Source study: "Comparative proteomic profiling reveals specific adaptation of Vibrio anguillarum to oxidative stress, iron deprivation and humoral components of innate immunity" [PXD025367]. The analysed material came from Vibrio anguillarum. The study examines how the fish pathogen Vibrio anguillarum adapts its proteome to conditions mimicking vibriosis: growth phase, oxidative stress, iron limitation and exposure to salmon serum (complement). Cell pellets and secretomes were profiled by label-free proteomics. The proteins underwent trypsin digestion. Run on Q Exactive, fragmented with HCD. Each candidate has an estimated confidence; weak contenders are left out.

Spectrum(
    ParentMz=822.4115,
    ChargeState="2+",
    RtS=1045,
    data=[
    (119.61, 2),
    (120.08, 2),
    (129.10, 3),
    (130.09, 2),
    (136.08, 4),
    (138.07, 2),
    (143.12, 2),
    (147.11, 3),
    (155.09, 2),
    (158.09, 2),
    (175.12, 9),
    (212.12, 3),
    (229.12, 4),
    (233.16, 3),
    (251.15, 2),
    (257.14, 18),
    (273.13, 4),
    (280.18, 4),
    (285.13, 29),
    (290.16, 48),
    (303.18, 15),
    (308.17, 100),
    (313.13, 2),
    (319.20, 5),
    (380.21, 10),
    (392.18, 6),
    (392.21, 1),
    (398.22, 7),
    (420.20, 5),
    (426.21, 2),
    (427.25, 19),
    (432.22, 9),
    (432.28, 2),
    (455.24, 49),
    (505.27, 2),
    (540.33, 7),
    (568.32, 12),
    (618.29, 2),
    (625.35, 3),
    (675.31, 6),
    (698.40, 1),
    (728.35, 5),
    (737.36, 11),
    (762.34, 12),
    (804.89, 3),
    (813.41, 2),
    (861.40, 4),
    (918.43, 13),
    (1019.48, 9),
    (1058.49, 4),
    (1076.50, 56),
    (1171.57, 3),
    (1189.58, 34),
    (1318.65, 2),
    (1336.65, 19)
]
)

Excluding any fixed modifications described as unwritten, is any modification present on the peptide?
No, there is none to report.

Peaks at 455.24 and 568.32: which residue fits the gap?
The gap comes to 113.08. The residue that fits is leucine or isoleucine (L/I), residue mass 113.08.

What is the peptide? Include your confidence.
{"GIHFIGTGVSGGEEGAR": 0.99}

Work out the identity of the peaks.
120.08	Imm-F
143.12	a2
158.09	y1-17
175.12	y1
251.15	IH internal
257.14	HF-28 internal
280.18	a3
285.13	HF internal
290.16	b3-18
303.18	y3
308.17	b3
392.21	b8^2
398.22	IHF internal
427.25	a4
432.22	y4
455.24	b4
540.33	a5
568.32	b5
618.29	y6
625.35	b6
675.31	y7
728.35	y15-18^2
737.36	y15^2
762.34	y8
813.41	precursor-18^2
861.40	y9
918.43	y10
1019.48	y11
1058.49	y12-18
1076.50	y12
1171.57	y13-18
1189.58	y13
1318.65	y14-18
1336.65	y14

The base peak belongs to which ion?
The ion b3 accounts for m/z 308.17: the first 3 residues (GIH), charge 1+.

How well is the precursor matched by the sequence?
The theoretical m/z is 822.4104, which gives an error of +1.3 ppm.

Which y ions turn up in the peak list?
y1, y3, y4, y6, y7, y8, y9, y10, y11, y12, y13, y14 and y15.